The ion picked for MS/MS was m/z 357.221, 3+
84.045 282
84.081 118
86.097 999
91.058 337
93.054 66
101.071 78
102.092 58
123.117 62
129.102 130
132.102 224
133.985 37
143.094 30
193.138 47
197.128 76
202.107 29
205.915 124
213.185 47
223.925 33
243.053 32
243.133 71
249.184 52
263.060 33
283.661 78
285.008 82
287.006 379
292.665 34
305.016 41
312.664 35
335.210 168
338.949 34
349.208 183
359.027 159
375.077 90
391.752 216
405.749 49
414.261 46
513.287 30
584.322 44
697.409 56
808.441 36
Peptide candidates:
  NRNKAILQL: 99%
Modified residues: none
Chemical formula: C46H84N16O13
Calculated monoisotopic mass: 1068.6404 Da
Intensity explained: 48%
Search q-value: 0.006
Protein: Zinc finger protein 638 (ZNF638, Q14966)
Residues: 1042-1050
Neutral mass: 1068.641 Da
Order not fixed by the main ion series: N1-K4
Ion assignments: 84.045 -> Imm-Q-17, 84.081 -> Imm-K-17, 86.097 -> Imm-L/I, 101.071 -> Imm-Q, 132.102 -> y1, 243.133 -> y2-17, 283.661 -> b5-18^2, 292.665 -> b5^2, 349.208 -> b6^2, 405.749 -> b7^2, 513.287 -> b4, 584.322 -> b5, 697.409 -> b6

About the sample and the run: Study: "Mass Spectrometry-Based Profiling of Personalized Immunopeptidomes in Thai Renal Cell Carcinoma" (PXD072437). Sample species: Homo sapiens. Experimental condition: material: kidney tumour tissue; clinical group: renal cell carcinoma; extract: HLA class I immunopeptides (W6/32 immunoprecipitation); fraction: 3. Proteolytic digestion was not part of the sample preparation. Tandem mass spectra were obtained on Q Exactive HF.